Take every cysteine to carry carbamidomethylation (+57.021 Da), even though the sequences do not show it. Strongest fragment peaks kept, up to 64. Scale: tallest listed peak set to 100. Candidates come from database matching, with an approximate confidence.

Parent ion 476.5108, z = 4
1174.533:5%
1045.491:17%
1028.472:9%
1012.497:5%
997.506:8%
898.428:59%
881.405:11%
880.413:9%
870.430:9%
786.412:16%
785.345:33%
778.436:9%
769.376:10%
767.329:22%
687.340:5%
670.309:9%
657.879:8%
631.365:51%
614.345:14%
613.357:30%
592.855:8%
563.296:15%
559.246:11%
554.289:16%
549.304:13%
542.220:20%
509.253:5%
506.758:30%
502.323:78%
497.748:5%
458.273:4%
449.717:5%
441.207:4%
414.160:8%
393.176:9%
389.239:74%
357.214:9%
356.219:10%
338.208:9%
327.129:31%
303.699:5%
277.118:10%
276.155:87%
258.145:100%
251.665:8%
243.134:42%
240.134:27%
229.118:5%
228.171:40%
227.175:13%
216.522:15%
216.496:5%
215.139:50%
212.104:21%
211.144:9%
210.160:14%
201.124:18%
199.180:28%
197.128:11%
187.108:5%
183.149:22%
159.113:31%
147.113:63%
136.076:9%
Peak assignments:
147.113  y1
276.155  y2
389.239  y3
502.323  y4
251.665  y4 2+
631.365  y5
778.436  y6
228.171  b2
554.289  b5
769.376  b7
1012.497  b9
506.758  b9 2+
563.296  b10 2+
258.145  y2-H2O
613.357  y5-H2O
614.345  y5-NH3
210.160  b2-H2O
211.144  b2-NH3
497.748  b9-H2O 2+
197.128  int. VP
199.180  int. LI-CO
201.124  int. DL-CO
212.104  int. PN
215.139  int. EL-CO
227.175  int. LI
229.118  int. DL
243.134  int. EL
277.118  int. FE
327.129  int. PND
338.208  int. ELI-H2O
356.219  int. ELI
357.214  int. KDL
414.160  int. PNDS
542.220  int. PNDSQ
ID: KVPNDSQKDLFELIEK
P(correct): 99%
Not ruled out: none close
Modified residues: none; Precursor mass error: +2.2 ppm; Cleavages seen: 10 of 15; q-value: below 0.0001; Protein: PTS system mannose-specific EIIAB component (IGS65_009095, A0AAX1K2V9); Residues: 311-326; Precursor neutral mass: 1902.014 Da; Residues the ladder does not order: K1-V2, P3-D5, S6-Q7, K8-D9

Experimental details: Organism: Streptococcus mutans serotype C. Sample details: material: cytoplasmic membrane; medium: Terleckyj defined medium; genotype: srtA deletion. Enzyme: trypsin. Measured on Q Exactive HF.